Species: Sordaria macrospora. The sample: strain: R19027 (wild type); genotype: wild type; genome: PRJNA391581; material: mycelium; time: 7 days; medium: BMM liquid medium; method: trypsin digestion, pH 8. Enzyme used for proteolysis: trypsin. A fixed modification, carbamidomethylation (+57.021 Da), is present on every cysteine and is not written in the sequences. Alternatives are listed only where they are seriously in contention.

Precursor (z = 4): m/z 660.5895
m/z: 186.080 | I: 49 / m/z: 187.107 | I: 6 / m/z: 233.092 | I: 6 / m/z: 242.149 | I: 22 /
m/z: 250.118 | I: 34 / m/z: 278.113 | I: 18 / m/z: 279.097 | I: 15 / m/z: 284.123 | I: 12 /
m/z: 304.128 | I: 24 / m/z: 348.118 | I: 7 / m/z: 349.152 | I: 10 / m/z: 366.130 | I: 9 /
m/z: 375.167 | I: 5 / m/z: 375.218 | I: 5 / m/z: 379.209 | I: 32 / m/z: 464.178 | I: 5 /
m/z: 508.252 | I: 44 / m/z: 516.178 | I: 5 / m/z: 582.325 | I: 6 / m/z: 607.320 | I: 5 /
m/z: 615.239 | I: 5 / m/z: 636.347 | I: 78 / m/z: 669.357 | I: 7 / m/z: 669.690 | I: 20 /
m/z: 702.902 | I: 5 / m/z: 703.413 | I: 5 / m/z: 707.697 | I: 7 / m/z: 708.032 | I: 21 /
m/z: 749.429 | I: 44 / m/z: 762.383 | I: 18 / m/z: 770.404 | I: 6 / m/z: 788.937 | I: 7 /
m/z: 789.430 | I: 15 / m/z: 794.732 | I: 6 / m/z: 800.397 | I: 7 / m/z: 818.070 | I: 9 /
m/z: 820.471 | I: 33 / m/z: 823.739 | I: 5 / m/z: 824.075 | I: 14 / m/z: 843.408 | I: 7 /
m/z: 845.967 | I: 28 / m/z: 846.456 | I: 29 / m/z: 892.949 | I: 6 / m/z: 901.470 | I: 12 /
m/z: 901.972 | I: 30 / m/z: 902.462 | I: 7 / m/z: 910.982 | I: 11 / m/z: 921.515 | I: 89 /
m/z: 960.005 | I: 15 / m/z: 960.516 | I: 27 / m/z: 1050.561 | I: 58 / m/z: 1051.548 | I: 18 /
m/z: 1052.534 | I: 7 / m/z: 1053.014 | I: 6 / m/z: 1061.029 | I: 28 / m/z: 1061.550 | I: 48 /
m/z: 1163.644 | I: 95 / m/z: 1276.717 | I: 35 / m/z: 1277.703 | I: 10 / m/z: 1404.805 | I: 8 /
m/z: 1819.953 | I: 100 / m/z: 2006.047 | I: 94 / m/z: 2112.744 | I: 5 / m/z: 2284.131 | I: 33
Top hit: AVANYDSVENGDKIIETAIKEFGR 99%
Mods: none; Molecular formula: C115H183N31O40; Error: +1.9 ppm; Matched intensity: 73%; Bonds covered: 19 of 23; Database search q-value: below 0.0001; Protein's organism: Sordaria macrospora; Order not shown by the fragments: A1-V2, G11-D12, F22-R24
Assigned peaks:
mz,ion
379.209,y3
508.252,y4
636.347,y5
749.429,y6
375.218,y6²⁺
820.471,y7
921.515,y8
1050.561,y9
1163.644,y10
582.325,y10²⁺
1276.717,y11
1404.805,y12
702.902,y12²⁺
788.937,y14²⁺
845.967,y15²⁺
1819.953,y16
607.320,y16³⁺
960.005,y17²⁺
2006.047,y18
669.357,y18³⁺
1061.029,y19²⁺
707.697,y19³⁺
2284.131,y20
823.739,y22³⁺
242.149,b3
901.470,y16-H2O²⁺
901.972,y16-NH3²⁺
1052.534,y19-NH3²⁺
187.107,SV internal
250.118,NY-CO internal
278.113,NY internal
279.097,YD internal
348.118,YDS-H2O internal
349.152,ANY internal
366.130,YDS internal
464.178,ANYD internal
824.075,y22³⁺ iso1